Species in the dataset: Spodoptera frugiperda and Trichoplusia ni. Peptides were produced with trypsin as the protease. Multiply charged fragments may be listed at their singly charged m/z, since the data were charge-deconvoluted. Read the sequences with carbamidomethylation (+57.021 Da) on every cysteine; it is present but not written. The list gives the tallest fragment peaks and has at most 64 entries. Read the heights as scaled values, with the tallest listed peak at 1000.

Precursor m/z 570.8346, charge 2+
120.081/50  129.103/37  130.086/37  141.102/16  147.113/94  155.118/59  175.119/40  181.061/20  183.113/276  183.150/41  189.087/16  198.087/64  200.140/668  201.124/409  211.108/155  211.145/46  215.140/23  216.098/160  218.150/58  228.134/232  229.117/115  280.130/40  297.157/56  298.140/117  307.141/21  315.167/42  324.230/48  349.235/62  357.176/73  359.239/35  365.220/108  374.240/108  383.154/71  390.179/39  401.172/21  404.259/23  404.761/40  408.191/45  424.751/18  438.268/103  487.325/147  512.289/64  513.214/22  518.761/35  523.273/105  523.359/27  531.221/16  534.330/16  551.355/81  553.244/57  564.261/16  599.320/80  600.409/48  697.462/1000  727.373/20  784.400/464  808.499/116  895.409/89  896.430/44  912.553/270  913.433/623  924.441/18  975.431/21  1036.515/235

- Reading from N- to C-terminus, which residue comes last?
  K, lysine.

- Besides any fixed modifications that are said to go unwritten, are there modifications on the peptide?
  The answer is no.

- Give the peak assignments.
  697.462 [y6], 201.124 [a2], 912.553 [y8], 211.108 [b2-H2O], 487.325 [y4], 298.140 [b3-H2O], 808.499 [y7-NH3], 229.117 [b2], 374.240 [y3], 147.113 [y1], 551.355 [int. PILNI], 349.235 [y6++], 297.157 [int. VSQ-H2O], 324.230 [int. PIL], 600.409 [y5], 315.167 [int. VSQ], 129.103 [y1-H2O], 130.086 [y1-NH3]

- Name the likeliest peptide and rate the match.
  - EVSQPILNIK | 99%

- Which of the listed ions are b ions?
  b2.

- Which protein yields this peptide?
  Nuclear pore complex protein Nup88 (LOC113502744, A0A7E5WHL4, Trichoplusia ni), residues 469 to 478.